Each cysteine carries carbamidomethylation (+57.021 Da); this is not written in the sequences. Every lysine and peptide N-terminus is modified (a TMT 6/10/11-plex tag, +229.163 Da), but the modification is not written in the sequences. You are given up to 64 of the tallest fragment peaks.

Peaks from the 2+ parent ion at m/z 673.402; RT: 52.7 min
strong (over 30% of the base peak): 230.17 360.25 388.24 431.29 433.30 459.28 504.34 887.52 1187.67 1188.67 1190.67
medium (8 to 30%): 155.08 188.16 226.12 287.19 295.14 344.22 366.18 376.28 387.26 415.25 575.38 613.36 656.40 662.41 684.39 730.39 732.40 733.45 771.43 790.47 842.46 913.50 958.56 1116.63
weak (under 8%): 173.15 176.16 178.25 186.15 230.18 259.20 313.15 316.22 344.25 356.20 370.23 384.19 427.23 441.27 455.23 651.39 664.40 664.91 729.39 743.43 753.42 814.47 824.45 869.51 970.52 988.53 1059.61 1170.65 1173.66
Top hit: GTAPGASAAGK 0.99
Modifications: only the fixed ones
Cleavages seen: 10 of 10
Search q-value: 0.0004
From protein: Acriflavin resistance protein (Dhaf_3232, B8G1J8)
Taxon: Desulfitobacterium hafniense
Stretches of unproven order: none
Labelled peaks: int(PG) (155.08); int(APG) (226.12); intact tag (230.17); a(1) (259.20); b(1) (287.19); int(PGAS) (313.15); a(2) (360.25); b(2)-H2O (370.23); y(1) (376.28); int(PGASA) (384.19); b(2) (388.24); a(3) (431.29); y(2) (433.30); b(3)-H2O (441.27); int(PGASAA) (455.23); b(3) (459.28); y(3) (504.34); y(4) (575.38); b(5) (613.36); a(6) (656.40); y(5) (662.41); p-H2O++ (664.40); b(6) (684.39); y(6) (733.45); a(7) (743.43); b(7)-H2O (753.42); b(7) (771.43); y(7) (790.47); a(8) (814.47); b(8)-H2O (824.45); b(8) (842.46); y(8)-H2O (869.51); y(8) (887.52); b(9) (913.50); y(9) (958.56); b(10) (970.52); y(10) (1059.61)

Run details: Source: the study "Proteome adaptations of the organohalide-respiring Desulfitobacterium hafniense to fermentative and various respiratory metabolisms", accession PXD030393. Material from Desulfitobacterium hafniense DCB-2 was analysed. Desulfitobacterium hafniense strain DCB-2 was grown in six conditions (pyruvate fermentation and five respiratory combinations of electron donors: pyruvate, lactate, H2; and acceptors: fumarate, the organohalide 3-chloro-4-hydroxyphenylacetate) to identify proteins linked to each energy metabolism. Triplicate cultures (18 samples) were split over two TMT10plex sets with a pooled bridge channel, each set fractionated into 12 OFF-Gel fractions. Recorded for this sample: strain: DCB-2; material: cells; extract: OFF-Gel peptide fraction; fraction: 12. Proteins were subjected to digestion with trypsin. For these measurements the instrument was Orbitrap Fusion Lumos and fragmentation was done by HCD.